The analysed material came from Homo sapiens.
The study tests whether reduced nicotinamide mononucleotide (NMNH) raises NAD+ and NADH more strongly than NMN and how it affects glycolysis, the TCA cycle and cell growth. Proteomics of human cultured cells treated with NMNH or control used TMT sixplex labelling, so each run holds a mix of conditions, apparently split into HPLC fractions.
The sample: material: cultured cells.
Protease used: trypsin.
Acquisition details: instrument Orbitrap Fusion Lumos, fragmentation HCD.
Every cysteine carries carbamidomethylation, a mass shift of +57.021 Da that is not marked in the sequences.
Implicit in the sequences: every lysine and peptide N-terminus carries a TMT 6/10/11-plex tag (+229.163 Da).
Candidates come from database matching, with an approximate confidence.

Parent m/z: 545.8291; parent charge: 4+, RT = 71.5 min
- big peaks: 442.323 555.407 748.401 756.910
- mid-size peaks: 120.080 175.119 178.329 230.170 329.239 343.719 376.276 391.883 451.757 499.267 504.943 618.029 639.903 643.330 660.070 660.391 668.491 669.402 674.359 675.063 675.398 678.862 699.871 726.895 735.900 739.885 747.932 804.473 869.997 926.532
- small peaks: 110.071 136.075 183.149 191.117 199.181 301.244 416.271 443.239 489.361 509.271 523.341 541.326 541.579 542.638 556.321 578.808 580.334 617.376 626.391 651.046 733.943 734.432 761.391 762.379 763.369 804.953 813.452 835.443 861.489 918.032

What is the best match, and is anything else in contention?
VLLLPLERDSELLRER
Estimated confidence: almost certain

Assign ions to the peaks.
[(175.119, "y1+"), (343.719, "y5++"), (451.757, "y7++"), (509.271, "y8++"), (391.883, "y9+++"), (756.910, "y12++"), (504.943, "y12+++"), (813.452, "y13++"), (542.638, "y13+++"), (869.997, "y14++"), (580.334, "y14+++"), (926.532, "y15++"), (618.029, "y15+++"), (329.239, "b1+"), (442.323, "b2+"), (555.407, "b3+"), (668.491, "b4+"), (639.903, "b9++"), (626.391, "b14+++"), (669.402, "b15+++"), (443.239, "y3-NH3+"), (556.321, "y4-NH3+"), (578.808, "y9-NH3++"), (643.330, "y10-NH3++"), (699.871, "y11-NH3++"), (748.401, "y12-NH3++"), (861.489, "y14-NH3++"), (918.032, "y15-NH3++"), (301.244, "a1+"), (541.326, "prec-H2O++++"), (230.170, "tag ion"), (541.579, "prec-H2O++++ isotope")]

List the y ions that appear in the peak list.
y1, y5, y7, y8, y9, y12, y13, y14 and y15.

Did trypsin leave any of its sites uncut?
It contains 2, located after R8 and R14.

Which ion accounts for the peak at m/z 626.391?
Assignment for m/z 626.391: b14+++, i.e. the first 14 residues (VLLLPLERDSELLR), charge 3+.